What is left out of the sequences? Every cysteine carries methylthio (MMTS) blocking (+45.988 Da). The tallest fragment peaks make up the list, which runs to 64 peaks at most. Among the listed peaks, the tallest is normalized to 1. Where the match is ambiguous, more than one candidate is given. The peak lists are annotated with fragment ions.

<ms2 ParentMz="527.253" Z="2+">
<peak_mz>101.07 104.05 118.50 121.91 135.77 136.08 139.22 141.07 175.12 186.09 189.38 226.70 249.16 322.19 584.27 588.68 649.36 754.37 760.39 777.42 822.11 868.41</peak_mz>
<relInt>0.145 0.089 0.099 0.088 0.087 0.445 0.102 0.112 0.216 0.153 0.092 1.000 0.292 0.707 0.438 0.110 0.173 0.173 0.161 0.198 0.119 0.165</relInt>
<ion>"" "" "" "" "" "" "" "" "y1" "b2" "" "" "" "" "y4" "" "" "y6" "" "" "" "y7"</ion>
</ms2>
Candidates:
1. ANNGICFLR | very strong, 99%
Modified residues: only the fixed ones; Molecular formula: C44H72N14O12S2; Calculated mass: 1052.4896 Da; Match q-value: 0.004; Observed mass: 1052.491 Da; Residues the ladder does not order: A1-N2, G4-I5, C6-L8

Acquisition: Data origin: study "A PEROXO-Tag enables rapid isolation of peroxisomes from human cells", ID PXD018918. The sample was obtained from Homo sapiens. Cleavage enzyme: trypsin. The mass spectrometer was Q Exactive HF-X.